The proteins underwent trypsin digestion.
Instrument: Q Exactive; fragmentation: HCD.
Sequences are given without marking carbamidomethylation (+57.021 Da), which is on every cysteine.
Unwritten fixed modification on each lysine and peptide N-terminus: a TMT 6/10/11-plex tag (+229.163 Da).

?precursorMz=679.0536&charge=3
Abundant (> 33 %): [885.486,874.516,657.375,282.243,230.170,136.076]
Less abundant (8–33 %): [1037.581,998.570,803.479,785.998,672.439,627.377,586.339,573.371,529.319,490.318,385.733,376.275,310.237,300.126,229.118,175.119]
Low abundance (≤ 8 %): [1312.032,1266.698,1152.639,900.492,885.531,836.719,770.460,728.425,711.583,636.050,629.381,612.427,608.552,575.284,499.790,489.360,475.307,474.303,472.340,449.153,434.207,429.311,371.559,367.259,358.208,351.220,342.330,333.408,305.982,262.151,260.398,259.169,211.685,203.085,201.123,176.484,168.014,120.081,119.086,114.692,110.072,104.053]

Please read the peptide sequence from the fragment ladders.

Precursor m/z = 679.0536, charge = 3+, neutral mass = 2034.139 Da.

y series (read from the C-terminus; start 19.018, water plus a proton):
y1 175.119: +156.101 = R
y2 262.151: +87.032 = S
y4 474.303: +212.152 = maybe L/I + V; order not shown
y5 573.371: +99.068 = V
y6 672.439: +99.068 = V
y7 803.479: +131.040 = M
y8 874.516: +71.037 = A
y9 1037.581: +163.065 = Y
Step from the last y ion to MH+: 997.57 = an open gap

b ladder (N-terminus first), start = proton (1.007):
b(n) 529.319: +528.312 = maybe L/I + W, after taking off the terminal +229.16; order not shown
b(n) 586.339: +57.020 = G
b(n) 657.375: +71.036 = A
b(n) 770.460: +113.085 = L/I
b(n) 885.486: +115.026 = D
b(n) 998.570: +113.084 = L/I

Together the steps give (528.312 Da)GALDLYAMVV(212.152 Da)SR, with each open stretch written as its mass. Any L could be I.

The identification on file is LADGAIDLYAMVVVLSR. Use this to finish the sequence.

528.312: [TMT6plex]-LAD, 528.311 by calculation
212.152: VL, 212.152 by calculation
Calculated mass 2034.139 Da; observed 2034.139 Da.

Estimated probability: 0.99
Labelled peaks:
  885.486 b7
  136.076 immonium Y
  657.375 b5
  874.516 y8
  230.170 tag ion
  573.371 y5
  998.570 b8
  803.479 y7
  1037.581 y9
  529.319 b3
  175.119 y1
  586.339 b4
  672.439 y6
  229.118 ID internal
  104.053 immonium M
  770.460 b6
  262.151 y2
  358.208 y3-NH3
  629.381 a5
  203.085 AM internal
  201.123 LS internal
  474.303 y4